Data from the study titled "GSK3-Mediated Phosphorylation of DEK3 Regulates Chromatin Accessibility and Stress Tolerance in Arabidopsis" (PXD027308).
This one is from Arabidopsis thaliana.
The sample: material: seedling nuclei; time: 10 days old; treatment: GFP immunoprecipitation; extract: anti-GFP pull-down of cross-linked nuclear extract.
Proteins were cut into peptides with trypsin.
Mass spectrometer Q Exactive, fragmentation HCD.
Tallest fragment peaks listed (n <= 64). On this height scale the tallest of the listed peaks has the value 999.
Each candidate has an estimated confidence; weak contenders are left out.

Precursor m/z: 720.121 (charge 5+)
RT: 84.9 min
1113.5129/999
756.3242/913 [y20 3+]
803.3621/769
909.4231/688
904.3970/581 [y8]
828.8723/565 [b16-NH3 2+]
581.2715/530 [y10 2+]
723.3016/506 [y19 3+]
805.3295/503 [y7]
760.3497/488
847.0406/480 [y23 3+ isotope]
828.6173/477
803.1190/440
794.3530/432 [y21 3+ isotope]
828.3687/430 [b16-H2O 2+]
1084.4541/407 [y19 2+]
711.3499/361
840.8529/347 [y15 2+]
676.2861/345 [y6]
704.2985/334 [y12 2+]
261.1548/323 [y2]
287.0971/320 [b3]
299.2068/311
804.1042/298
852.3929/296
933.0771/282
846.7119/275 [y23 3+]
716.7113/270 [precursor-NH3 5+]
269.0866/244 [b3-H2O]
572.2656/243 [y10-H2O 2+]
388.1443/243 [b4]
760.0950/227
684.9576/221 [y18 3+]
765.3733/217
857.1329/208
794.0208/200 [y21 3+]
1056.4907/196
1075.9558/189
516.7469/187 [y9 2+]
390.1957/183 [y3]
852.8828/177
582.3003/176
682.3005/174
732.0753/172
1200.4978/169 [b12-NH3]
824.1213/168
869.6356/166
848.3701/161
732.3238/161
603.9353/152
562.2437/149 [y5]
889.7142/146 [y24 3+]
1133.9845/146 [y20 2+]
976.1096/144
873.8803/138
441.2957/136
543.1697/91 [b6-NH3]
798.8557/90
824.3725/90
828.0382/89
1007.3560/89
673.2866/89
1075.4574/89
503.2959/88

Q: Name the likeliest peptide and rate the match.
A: DGNTGDIKEEGTLVDEDKGTDMDEKVENGDENK - high, 99%

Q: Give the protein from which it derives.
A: DEK domain-containing chromatin-associated protein 3 (DEK3, Q9SUA1), residues 175 to 207; the same sequence is also encoded elsewhere (other genes: 4).

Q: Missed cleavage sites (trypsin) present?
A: 3, located after K8, K18 and K25.